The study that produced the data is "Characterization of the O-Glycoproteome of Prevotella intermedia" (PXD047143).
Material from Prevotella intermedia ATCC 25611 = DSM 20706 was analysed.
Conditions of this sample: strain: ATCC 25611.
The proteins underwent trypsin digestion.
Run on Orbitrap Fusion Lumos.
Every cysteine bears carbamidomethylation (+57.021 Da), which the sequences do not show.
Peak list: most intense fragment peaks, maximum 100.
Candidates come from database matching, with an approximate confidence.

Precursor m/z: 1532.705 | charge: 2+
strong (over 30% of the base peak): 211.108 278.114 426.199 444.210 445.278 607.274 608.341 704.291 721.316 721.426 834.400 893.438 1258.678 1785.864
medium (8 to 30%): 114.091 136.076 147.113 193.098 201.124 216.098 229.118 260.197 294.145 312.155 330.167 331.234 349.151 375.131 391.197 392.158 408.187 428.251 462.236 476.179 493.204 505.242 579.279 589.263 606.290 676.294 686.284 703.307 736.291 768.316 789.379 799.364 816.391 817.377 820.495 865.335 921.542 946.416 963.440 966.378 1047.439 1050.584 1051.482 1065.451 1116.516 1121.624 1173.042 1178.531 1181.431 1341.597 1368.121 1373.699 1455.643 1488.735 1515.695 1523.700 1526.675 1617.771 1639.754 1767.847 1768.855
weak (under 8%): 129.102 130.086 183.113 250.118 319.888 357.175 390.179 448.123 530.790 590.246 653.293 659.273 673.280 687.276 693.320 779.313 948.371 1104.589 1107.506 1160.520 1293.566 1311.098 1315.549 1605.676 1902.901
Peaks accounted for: 114.091 is a1; 129.102 is y1-H2O; 130.086 is y1-NH3; 136.076 is immonium Y; 147.113 is y1; 201.124 is a2; 211.108 is b2-H2O; 216.098 is TN internal; 229.118 is b2; 250.118 is NY-CO internal; 260.197 is y2; 278.114 is NY internal; 312.155 is b3-H2O; 330.167 is b3; 331.234 is y3; 349.151 is YNA internal; 357.175 is NIE internal; 391.197 is YNI internal; 392.158 is NYN internal; 426.199 is b4-H2O; 428.251 is y4-NH3; 444.210 is b4; 445.278 is y4; 462.236 is LYNA internal; 493.204 is TNYN internal; 505.242 is NYNI internal; 579.279 is a5; 589.263 is b5-H2O; 590.246 is b5-NH3; 607.274 is b5; 608.341 is y5; 693.320 is a6; 703.307 is b6-H2O; 704.291 is b6-NH3; 721.316 is b6; 721.426 is y6; 816.391 is b7-H2O; 817.377 is b7-NH3; 820.495 is y7; 834.400 is b7; 893.438 is y16^2; 921.542 is y8; 946.416 is b8-NH3; 963.440 is b8; 1050.584 is y9; 1051.482 is y19^2; 1104.589 is y10-NH3; 1107.506 is y20-NH3^2; 1121.624 is y10; 1258.678 is y11; 1311.098 is y23^2; 1368.121 is y24^2; 1373.699 is y12; 1488.735 is y13; 1523.700 is precursor-H2O^2; 1617.771 is y14; 1767.847 is y16-H2O; 1768.855 is y16-NH3; 1785.864 is y16
Rank 1: [Acetyl]-VSTNYNIESNDPAEDDHAETVLYNALK (confidence 0.90)
Modifications: acetylation on the N-terminus
Formula: C131H198N34O51
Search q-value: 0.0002
Neutral mass: 3063.395 Da